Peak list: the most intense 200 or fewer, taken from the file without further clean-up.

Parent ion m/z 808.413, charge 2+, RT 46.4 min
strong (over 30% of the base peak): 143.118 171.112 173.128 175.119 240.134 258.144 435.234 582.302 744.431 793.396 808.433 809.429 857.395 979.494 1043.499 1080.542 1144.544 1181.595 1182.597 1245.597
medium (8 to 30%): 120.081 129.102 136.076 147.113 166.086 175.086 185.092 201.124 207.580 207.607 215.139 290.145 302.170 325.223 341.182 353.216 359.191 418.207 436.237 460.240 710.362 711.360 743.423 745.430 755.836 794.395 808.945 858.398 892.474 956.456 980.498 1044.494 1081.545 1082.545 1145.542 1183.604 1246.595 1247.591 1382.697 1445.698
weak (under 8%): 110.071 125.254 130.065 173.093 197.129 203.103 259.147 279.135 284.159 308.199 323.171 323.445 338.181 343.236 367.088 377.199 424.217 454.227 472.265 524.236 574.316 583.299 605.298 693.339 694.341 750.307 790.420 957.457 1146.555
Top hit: GISITTSVM(+15.99)QFPYR (prob. 99%)
Molecular formula: C72H114N18O22S; Intensity explained: 71%; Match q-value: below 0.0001; Measured neutral mass: 1614.811 Da
Interpreted peaks: 175.119 [y1], 338.181 [y2], 435.234 [y3], 582.302 [y4], 710.362 [y5], 857.395 [y6], 956.456 [y7], 1043.499 [y8], 1144.544 [y9], 1245.597 [y10], 1445.698 [y12], 171.112 [b2], 258.144 [b3], 1181.595 [b11], 418.207 [y3-17], 693.339 [y5-17], 793.396 [y6-64], 979.494 [y8-64], 1080.542 [y9-64], 240.134 [b3-18], 353.216 [b4-18], 143.118 [a2], 173.128 [int IS-28], 185.092 [int TT-18], 197.129 [int IT-18], 201.124 [int IS], 203.103 [int TT], 215.139 [int IT], 284.159 [int SIT-18], 302.170 [int SIT], 120.081 [imm. F], 136.076 [imm. Y], 259.147 [b3 isotope], 436.237 [y3 isotope], 711.360 [y5 isotope], 794.395 [y6-64 isotope], 858.398 [y6 isotope], 957.457 [y7 isotope], 980.498 [y8-64 isotope], 1044.494 [y8 isotope], 1081.545 [y9-64 isotope], 1082.545 [y9-64 2nd isotope], 1145.542 [y9 isotope], 1146.555 [y9 2nd isotope], 1182.597 [b11 isotope], 1183.604 [b11 2nd isotope], 1246.595 [y10 isotope], 1247.591 [y10 2nd isotope]

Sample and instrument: The protease used was trypsin. MS instrument: Q Exactive | fragmentation: HCD.